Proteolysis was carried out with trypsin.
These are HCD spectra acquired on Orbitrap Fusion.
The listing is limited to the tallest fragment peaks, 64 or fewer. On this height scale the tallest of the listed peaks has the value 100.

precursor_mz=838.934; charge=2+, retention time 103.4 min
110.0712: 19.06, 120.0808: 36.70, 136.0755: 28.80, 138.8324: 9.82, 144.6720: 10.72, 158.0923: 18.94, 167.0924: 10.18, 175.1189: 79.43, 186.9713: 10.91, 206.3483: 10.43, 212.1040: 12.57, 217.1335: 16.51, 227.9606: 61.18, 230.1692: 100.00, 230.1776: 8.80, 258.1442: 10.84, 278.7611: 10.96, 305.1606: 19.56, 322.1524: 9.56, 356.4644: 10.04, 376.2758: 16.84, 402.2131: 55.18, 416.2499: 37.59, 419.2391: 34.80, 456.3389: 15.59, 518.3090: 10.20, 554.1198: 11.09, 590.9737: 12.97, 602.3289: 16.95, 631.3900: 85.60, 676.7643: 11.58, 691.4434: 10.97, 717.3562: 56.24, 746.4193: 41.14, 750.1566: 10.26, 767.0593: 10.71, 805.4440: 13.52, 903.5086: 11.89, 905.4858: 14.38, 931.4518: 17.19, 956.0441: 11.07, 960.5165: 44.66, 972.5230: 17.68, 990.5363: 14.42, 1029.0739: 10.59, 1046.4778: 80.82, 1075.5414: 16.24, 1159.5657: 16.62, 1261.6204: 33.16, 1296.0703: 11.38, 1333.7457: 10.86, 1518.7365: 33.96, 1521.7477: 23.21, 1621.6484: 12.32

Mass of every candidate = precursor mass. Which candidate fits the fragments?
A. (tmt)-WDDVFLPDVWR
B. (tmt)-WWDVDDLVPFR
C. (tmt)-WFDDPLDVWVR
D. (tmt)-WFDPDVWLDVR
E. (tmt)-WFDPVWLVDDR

B
Matched b and y ions stand at 3 for A, 14 for B, 3 for C, 3 for D and 4 for E.

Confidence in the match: very strong
Ion assignments:
y1 175.1189
y3 419.2391
y4 518.3090
y5 631.3900
y6 746.4193
y8 960.5165
y9 1075.5414
y10 1261.6204
b1 416.2499
b2 602.3289
b3 717.3562
b5 931.4518
b6 1046.4778
b7 1159.5657
y1-NH3 158.0923
y2-NH3 305.1606
y3-NH3 402.2131
immonium F 120.0808
whole tag 230.1692